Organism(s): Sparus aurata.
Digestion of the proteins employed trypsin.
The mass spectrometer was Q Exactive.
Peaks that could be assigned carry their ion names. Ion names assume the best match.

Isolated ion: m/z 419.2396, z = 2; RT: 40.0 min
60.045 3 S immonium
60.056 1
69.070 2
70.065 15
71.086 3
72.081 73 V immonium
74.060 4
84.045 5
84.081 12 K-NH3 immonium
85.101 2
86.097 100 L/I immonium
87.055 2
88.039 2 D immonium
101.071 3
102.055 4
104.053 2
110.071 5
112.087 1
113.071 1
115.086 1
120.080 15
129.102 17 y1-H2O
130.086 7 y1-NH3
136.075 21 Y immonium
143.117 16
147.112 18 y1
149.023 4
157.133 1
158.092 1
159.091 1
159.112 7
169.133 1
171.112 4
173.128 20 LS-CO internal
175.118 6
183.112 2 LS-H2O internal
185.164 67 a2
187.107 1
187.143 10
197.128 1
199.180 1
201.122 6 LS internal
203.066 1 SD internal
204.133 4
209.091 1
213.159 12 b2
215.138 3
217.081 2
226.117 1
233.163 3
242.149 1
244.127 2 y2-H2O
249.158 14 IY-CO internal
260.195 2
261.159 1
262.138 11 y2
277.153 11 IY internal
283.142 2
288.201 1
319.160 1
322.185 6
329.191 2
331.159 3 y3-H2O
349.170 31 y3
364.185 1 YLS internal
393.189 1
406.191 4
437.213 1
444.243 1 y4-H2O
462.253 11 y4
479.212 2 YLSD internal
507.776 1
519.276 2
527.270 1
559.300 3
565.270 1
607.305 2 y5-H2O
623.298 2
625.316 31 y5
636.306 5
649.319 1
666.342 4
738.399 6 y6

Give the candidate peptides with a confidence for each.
{"VIYLSDK": "99%"}

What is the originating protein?
Deoxycytidylate deaminase (A0A671XA58), residues 156 to 162 (other genes whose proteins hold it: 2).

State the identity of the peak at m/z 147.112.
Peak m/z 147.112 -> y1: the last residue (K), charge 1+.